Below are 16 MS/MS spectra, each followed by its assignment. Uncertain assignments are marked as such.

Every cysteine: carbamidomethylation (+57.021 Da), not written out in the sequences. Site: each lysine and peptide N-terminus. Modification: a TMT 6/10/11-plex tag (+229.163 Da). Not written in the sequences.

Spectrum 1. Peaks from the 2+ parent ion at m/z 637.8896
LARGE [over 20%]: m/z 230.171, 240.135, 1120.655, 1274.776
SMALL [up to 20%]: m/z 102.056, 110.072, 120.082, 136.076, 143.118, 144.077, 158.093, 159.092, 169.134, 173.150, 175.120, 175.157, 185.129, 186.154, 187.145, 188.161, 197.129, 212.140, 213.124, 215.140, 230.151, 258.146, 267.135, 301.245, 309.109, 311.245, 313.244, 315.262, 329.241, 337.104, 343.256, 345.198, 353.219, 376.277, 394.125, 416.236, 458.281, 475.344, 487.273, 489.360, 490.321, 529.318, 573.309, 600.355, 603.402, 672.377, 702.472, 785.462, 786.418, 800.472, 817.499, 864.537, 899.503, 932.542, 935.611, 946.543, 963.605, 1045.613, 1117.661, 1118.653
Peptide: DLAAADLK
Confidence: 0.75
Alternative assignments: none close
Labelled peaks: intact tag = 230.171; b1 = 345.198; y1 = 376.277; b2 = 458.281; y2 = 489.360; b3 = 529.318; b4 = 600.355; b6 = 786.418; y6-17 = 800.472; y6 = 817.499; b7 = 899.503; precursor = 1274.776

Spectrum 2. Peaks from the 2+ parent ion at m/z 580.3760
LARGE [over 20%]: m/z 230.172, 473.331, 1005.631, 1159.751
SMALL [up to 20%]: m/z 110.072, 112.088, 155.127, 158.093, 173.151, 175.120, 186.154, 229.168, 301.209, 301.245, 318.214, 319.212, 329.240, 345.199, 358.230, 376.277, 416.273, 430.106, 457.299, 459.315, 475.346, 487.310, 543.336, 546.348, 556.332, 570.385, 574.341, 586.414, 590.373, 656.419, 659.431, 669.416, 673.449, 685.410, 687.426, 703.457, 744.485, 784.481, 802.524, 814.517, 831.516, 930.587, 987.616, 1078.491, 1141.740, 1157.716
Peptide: VSASLPK
Confidence: 0.90
Alternative assignments: none close
Labelled peaks: intact tag = 230.172; a1 = 301.245; b1 = 329.240; y1 = 376.277; b2 = 416.273; a3 = 459.315; y2 = 473.331; b3 = 487.310; a4 = 546.348; b4-18 = 556.332; b4 = 574.341; y3 = 586.414; y4-17 = 656.419; a5 = 659.431; b5-18 = 669.416; y4 = 673.449; b5 = 687.426; y5 = 744.485; b6 = 784.481; y6 = 831.516; precursor = 1159.751

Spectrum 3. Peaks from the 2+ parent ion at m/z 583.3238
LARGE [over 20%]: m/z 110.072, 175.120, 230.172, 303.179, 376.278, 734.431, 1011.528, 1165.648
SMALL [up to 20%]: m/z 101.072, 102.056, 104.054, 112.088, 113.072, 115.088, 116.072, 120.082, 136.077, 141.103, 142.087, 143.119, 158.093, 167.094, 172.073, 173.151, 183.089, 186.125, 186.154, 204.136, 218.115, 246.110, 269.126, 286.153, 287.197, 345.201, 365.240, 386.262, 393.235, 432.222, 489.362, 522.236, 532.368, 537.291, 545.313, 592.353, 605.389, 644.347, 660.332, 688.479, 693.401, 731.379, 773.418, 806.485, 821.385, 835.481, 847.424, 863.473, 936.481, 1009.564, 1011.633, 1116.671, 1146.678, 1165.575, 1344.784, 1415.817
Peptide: YLVEEQR
Confidence: 0.90
Alternative assignments: none close
Labelled peaks: imm. Q = 101.072; imm. E = 102.056; imm. R-17 = 112.088; imm. Y = 136.077; y1-17 = 158.093; y1 = 175.120; intact tag = 230.172; y2-17 = 286.153; y2 = 303.179; a1 = 365.240; b1 = 393.235; y3 = 432.222; b3 = 605.389; y5 = 660.332; b4 = 734.431; y6 = 773.418; a5 = 835.481; b5 = 863.473; precursor = 1165.648

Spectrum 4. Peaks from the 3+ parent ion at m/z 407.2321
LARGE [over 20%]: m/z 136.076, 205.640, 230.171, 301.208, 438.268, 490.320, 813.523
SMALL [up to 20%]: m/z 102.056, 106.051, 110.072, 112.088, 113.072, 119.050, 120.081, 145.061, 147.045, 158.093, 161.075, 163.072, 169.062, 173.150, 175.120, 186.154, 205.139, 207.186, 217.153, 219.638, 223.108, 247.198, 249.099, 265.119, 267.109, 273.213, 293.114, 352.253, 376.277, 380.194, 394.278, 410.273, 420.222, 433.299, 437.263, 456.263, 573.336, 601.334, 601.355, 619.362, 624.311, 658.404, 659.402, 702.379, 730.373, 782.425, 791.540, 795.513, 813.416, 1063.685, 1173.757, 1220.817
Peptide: AHYEGGK
Confidence: 0.90
Alternative assignments: none close
Labelled peaks: imm. E = 102.056; imm. H = 110.072; imm. Y = 136.076; y2^2 = 217.153; b2^2 = 219.638; intact tag = 230.171; internal-YE-28 = 265.119; a1 = 273.213; internal-YE = 293.114; b1 = 301.208; y1 = 376.277; a2 = 410.273; y2 = 433.299; b2 = 438.268; y3 = 490.320; a3 = 573.336; b3 = 601.334; y4-18 = 601.355; y4 = 619.362; a4 = 702.379; b4 = 730.373; y5 = 782.425

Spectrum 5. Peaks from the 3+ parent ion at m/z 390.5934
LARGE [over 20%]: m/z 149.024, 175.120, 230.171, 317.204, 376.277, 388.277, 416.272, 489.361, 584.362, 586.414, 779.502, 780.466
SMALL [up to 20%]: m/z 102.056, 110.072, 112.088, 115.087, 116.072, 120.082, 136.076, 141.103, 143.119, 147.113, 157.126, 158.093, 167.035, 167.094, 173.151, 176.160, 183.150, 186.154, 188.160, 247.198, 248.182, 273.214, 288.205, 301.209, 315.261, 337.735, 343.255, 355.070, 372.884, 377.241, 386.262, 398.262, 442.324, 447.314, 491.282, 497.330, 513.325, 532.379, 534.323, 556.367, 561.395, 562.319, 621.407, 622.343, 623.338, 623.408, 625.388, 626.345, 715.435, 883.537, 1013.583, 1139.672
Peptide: SVPAPLK
Confidence: 0.90
Alternative assignments: none close
Labelled peaks: intact tag = 230.171; b1 = 317.204; y1 = 376.277; a2 = 388.277; b2-18 = 398.262; b2 = 416.272; y2 = 489.361; b3 = 513.325; a4 = 556.367; b4 = 584.362; y3 = 586.414

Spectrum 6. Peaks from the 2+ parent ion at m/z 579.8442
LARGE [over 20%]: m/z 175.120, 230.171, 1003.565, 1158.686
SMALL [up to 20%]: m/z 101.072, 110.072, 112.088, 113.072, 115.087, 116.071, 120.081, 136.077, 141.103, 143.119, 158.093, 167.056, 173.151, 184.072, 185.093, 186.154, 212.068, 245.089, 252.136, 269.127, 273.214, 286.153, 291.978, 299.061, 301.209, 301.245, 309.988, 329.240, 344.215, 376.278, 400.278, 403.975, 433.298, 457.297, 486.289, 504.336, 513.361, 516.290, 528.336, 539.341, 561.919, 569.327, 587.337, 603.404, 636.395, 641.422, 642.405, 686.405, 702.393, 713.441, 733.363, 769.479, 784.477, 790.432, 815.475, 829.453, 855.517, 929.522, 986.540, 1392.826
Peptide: VAIEAAAQR as its M+1 isotope
Confidence: 0.80
Alternative assignments: none close
Labelled peaks: imm. Q = 101.072; imm. R-17 = 112.088; y1-17 = 158.093; y1 = 175.120; intact tag = 230.171; y2-17 = 286.153; a1 = 301.245; b1 = 329.240; b2 = 400.278; b3 = 513.361; y5 = 516.290; b4 = 642.405; b5 = 713.441; b6 = 784.477; y8 = 829.453; b7 = 855.517

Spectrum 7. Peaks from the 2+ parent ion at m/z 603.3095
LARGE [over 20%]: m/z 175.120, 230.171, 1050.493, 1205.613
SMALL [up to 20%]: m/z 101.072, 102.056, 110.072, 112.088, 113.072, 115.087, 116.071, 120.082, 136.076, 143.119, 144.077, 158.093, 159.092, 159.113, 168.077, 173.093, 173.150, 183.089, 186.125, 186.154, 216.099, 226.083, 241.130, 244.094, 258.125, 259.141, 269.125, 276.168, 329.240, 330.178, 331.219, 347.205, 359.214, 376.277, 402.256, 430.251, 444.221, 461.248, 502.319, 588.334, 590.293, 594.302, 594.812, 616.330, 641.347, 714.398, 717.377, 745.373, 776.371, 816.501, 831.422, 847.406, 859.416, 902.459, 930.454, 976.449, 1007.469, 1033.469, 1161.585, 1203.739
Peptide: EAWENATR
Confidence: 0.99
Alternative assignments: none close
Labelled peaks: imm. E = 102.056; imm. R-17 = 112.088; y1-17 = 158.093; imm. W = 159.092; y1 = 175.120; intact tag = 230.171; y2-17 = 259.141; y2 = 276.168; y3-17 = 330.178; a1 = 331.219; y3 = 347.205; b1 = 359.214; a2 = 402.256; b2 = 430.251; y4-17 = 444.221; y4 = 461.248; a3 = 588.334; y5 = 590.293; precursor-18^2 = 594.302; b3 = 616.330; a4 = 717.377; b4 = 745.373; y6 = 776.371; a5 = 831.422; y7 = 847.406; b5 = 859.416; a6 = 902.459; b6 = 930.454; precursor = 1205.613

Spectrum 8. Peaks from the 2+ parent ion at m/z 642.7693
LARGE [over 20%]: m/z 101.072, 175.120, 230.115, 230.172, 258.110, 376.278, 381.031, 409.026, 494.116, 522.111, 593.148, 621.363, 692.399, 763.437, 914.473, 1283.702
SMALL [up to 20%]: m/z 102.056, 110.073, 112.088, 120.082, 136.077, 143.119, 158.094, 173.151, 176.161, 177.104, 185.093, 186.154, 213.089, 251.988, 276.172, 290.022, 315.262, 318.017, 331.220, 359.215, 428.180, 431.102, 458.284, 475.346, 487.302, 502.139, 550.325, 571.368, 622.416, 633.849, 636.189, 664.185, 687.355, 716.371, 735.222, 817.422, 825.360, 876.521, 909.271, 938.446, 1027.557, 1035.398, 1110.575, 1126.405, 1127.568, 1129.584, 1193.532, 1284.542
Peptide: unidentified

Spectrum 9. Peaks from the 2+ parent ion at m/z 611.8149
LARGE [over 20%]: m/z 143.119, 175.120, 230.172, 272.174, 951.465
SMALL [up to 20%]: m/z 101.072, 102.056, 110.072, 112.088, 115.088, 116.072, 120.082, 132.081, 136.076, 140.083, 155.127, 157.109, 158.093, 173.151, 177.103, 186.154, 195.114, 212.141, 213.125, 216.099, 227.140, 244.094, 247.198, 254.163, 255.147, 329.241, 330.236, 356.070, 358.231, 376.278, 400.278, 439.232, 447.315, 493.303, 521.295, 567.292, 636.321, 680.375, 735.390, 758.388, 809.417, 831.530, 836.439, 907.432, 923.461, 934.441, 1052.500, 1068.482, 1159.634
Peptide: QYDVTDPR
Confidence: 0.90
Alternative assignments: none close
Labelled peaks: imm. Q = 101.072; imm. R-17 = 112.088; imm. Y = 136.076; y1-18 = 157.109; y1-17 = 158.093; y1 = 175.120; intact tag = 230.172; y2-18 = 254.163; y2-17 = 255.147; y2 = 272.174; a1 = 330.236; b1 = 358.231; a2 = 493.303; b2 = 521.295; b3 = 636.321; b4 = 735.390; b5 = 836.439; b6-17 = 934.441; b6 = 951.465

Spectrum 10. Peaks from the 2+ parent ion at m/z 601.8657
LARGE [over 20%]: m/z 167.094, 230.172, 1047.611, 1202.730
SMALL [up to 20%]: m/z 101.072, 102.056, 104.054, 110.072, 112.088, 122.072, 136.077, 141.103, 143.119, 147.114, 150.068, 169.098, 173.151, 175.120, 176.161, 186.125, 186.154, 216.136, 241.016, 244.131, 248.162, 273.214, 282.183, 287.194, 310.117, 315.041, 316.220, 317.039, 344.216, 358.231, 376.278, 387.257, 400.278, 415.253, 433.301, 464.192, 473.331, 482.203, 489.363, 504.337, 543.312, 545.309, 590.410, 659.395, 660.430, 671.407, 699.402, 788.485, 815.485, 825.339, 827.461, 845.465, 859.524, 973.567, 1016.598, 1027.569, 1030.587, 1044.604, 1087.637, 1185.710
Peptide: NAQGVQK
Confidence: 0.70
Alternative assignments: none close
Labelled peaks: imm. Q = 101.072; intact tag = 230.172; a1 = 316.220; b1 = 344.216; y1 = 376.278; a2 = 387.257; b2 = 415.253; y2 = 504.337; b3 = 543.312; y4 = 660.430; a5 = 671.407; b5 = 699.402; y5 = 788.485; b6 = 827.461; y6 = 859.524; precursor = 1202.730

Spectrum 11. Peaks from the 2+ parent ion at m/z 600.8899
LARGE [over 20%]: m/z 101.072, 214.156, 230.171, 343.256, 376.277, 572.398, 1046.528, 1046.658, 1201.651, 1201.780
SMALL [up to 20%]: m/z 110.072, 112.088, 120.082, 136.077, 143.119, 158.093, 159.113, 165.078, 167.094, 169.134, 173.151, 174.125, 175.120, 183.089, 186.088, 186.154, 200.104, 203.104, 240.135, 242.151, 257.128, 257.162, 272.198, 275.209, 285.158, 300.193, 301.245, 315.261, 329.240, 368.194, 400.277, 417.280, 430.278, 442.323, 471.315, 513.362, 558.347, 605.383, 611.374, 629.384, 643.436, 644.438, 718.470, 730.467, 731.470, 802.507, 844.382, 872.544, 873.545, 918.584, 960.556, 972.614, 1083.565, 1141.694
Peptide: VAASAPVK
Confidence: 0.85
Alternative assignments: none close
Labelled peaks: intact tag = 230.171; a1 = 301.245; b1 = 329.240; y1 = 376.277; b2 = 400.277; b3 = 471.315; b4 = 558.347; y3 = 572.398; b5-18 = 611.374; b5 = 629.384; y4 = 643.436; y5 = 730.467; y7 = 872.544

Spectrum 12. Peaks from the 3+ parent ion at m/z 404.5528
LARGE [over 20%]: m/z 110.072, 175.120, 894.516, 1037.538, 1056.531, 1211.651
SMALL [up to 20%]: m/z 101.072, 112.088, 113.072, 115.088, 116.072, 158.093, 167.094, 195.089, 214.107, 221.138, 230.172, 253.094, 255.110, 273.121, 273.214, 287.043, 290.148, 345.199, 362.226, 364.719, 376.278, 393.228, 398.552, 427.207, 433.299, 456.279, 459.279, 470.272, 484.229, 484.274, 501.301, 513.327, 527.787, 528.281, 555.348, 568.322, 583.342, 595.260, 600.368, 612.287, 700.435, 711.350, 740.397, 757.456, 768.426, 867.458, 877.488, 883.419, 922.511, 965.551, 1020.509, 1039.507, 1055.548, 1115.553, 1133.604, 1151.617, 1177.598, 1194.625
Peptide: DRVQGHDR
Confidence: 0.98
Alternative assignments: none close
Labelled peaks: imm. Q = 101.072; imm. H = 110.072; imm. R-17 = 112.088; y1-17 = 158.093; internal-GH-28 = 167.094; y1 = 175.120; internal-GH = 195.089; y3^2 = 214.107; intact tag = 230.172; internal-HD = 253.094; y2-17 = 273.121; y2 = 290.148; b1 = 345.199; b4^2 = 364.719; b5^2 = 393.228; precursor-18^3 = 398.552; y3 = 427.207; y4 = 484.229; b2-17 = 484.274; b2 = 501.301; b3-17 = 583.342; y5-17 = 595.260; b3 = 600.368; y5 = 612.287; b5-17 = 768.426; y7 = 867.458; a6 = 894.516; b6 = 922.511; b7-17 = 1020.509; b7 = 1037.538; precursor = 1211.651

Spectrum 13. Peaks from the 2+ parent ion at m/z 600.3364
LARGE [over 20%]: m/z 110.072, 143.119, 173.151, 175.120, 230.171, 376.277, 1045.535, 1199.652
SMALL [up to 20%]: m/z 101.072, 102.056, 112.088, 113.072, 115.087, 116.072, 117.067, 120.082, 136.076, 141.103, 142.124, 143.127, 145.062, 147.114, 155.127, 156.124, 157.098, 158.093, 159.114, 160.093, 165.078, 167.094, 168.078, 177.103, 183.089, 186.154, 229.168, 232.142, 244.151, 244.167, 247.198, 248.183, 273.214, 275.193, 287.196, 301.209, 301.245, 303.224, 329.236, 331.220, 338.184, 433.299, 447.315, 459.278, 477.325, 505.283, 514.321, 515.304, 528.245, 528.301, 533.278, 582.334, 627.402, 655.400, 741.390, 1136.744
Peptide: not identified

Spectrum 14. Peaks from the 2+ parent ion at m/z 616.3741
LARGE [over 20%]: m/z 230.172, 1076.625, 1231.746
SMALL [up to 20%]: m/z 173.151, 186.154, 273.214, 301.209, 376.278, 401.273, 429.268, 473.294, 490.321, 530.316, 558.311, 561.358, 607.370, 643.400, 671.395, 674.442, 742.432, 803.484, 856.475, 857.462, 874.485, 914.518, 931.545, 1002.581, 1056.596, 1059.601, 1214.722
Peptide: AQEIANK
Confidence: 0.98
Alternative assignments: none close
Labelled peaks: intact tag = 230.172; a1 = 273.214; b1 = 301.209; y1 = 376.278; a2 = 401.273; b2 = 429.268; y2-17 = 473.294; y2 = 490.321; a3 = 530.316; b3 = 558.311; y3 = 561.358; precursor-18^2 = 607.370; a4 = 643.400; b4 = 671.395; y4 = 674.442; b5 = 742.432; y5 = 803.484; b6 = 856.475; y6-17 = 914.518; y6 = 931.545; precursor = 1231.746

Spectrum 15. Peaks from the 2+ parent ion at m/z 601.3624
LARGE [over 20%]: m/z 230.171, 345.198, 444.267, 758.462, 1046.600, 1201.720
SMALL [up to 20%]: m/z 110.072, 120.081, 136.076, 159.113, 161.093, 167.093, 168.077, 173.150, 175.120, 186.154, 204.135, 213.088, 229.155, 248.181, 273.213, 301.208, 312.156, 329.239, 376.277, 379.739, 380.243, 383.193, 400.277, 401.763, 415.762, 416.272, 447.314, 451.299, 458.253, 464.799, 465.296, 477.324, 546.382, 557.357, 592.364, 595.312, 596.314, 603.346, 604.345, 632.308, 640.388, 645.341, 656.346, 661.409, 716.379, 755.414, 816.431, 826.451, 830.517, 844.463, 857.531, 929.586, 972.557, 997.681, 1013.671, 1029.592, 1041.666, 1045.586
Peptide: DVPDVAK
Confidence: 0.95
Alternative assignments: none close
Labelled peaks: internal-PD = 213.088; intact tag = 230.171; internal-VPD = 312.156; b1 = 345.198; y1 = 376.277; y5^2 = 379.739; internal-PDVA = 383.193; a2 = 416.272; b2 = 444.267; y2 = 447.314; y3 = 546.382; precursor-18^2 = 592.364; b4 = 656.346; y4 = 661.409; b5 = 755.414; y5 = 758.462; b6 = 826.451; y6 = 857.531; precursor = 1201.720

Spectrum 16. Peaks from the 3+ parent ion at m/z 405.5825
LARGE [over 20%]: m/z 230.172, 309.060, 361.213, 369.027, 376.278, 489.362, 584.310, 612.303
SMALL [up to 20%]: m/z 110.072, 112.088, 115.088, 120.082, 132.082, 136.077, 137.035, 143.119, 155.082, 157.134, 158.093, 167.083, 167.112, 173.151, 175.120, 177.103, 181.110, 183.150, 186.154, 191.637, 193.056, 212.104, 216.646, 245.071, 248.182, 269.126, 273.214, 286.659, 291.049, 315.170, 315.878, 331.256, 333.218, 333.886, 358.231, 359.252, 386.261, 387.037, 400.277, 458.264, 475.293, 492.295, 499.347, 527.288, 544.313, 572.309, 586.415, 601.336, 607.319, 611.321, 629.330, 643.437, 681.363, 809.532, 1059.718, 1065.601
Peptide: MPNGPLK
Confidence: 0.95
Alternative assignments: none close
Labelled peaks: internal-GP = 155.082; internal-PN = 212.104; intact tag = 230.172; internal-PNG = 269.126; a1 = 333.218; y1-17 = 359.252; b1 = 361.213; y1 = 376.278; b2 = 458.264; y2 = 489.362; a3 = 544.313; b3 = 572.309; y3 = 586.415; a4 = 601.336; b4-18 = 611.321; b4-17 = 612.303; b4 = 629.330; y4 = 643.437

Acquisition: The sample analysed here came from Cupriavidus necator H16. Proteins were subjected to digestion with trypsin. MS instrument: Q Exactive. Peaks come from MaxQuant's processed lists, in which most multiply charged fragments are given as 1+.